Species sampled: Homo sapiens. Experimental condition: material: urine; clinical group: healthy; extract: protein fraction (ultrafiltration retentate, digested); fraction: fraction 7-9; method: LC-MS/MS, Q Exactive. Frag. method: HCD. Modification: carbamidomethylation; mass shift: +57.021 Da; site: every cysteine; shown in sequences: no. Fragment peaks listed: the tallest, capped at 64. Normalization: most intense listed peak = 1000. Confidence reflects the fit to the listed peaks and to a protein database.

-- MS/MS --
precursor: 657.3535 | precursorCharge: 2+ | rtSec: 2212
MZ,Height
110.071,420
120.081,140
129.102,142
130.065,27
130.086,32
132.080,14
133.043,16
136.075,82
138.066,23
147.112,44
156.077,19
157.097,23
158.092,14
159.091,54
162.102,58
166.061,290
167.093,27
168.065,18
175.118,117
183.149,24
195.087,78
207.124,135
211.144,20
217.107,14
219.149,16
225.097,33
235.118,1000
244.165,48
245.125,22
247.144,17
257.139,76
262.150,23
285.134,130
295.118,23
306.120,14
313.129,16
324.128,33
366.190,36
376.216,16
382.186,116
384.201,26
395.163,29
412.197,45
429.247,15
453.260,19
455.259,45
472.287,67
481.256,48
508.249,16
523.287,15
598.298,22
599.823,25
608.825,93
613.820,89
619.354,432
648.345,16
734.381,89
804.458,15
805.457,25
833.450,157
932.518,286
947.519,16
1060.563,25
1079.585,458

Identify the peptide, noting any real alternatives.
PHFVVDFPLSR
Certainty: high, 99%

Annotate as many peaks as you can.
y1	175.12
y2	262.15
y4	472.29
y5	619.35
y6	734.38
y7	833.45
y8	932.52
y9	1079.59
y10(2+)	608.83
b2	235.12
b3	382.19
b4	481.26
y1-17	158.09
y2-17	245.13
y4-17	455.26
y10-18(2+)	599.82
b2-18	217.11
a2	207.12
a4	453.26
precursor-18(2+)	648.35
internal PL-28	183.15
internal PL	211.14
internal FV-28	219.15
internal FV	247.14
internal HF-28	257.14
internal HF	285.13
internal HFV	384.20
immonium H	110.07
immonium F	120.08

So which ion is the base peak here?
The signal at m/z 235.118 is annotated b2: the first 2 residues (PH), charge 1+.